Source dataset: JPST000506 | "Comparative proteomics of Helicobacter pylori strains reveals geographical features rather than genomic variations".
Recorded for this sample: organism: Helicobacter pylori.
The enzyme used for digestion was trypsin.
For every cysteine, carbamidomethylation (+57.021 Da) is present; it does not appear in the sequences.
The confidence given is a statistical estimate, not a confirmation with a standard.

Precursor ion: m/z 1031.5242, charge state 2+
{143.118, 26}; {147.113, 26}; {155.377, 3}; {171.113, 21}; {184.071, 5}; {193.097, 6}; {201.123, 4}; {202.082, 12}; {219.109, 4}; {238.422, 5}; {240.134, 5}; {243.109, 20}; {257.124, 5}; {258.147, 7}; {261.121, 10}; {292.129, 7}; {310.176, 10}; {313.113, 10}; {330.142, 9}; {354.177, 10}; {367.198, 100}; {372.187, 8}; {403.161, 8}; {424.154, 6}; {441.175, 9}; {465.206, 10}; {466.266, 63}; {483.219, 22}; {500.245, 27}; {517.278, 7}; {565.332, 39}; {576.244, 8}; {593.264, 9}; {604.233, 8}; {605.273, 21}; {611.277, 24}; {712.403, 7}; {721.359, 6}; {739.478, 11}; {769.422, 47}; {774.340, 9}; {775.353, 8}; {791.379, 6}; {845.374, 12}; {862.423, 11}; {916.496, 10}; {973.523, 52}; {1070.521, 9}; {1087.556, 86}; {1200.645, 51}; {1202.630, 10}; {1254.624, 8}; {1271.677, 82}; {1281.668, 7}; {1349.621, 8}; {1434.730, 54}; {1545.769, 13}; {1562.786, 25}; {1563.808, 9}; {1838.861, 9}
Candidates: {"GLSNQQYAINGFGFVVGYK": "firm"}
PTMs: none
Elemental formula: C96H140N24O27
Precursor mass error: +0.9 ppm
Explained intensity: 83%
Order taken from the database: G1-L2
Matched peaks: 143.118 [a2], 147.113 [y1], 171.113 [b2], 184.071 [SN-H2O internal], 201.123 [LS internal], 202.082 [SN internal], 240.134 [b3-H2O], 243.109 [NQ internal], 257.124 [QQ internal], 258.147 [b3], 292.129 [QY internal], 310.176 [y2], 330.142 [SNQ internal], 354.177 [b4-H2O], 367.198 [y3], 372.187 [b4], 466.266 [y4], 483.219 [b5-NH3], 500.245 [b5], 565.332 [y5], 611.277 [b6-NH3], 712.403 [y6], 769.422 [y7], 774.340 [b7-NH3], 775.353 [b7-NH3 13C], 791.379 [b7], 845.374 [b8-NH3], 916.496 [y8], 973.523 [y9], 1070.521 [y10-NH3], 1087.556 [y10], 1200.645 [y11], 1271.677 [y12], 1434.730 [y13], 1545.769 [y14-NH3], 1562.786 [y14], 1563.808 [y14 13C]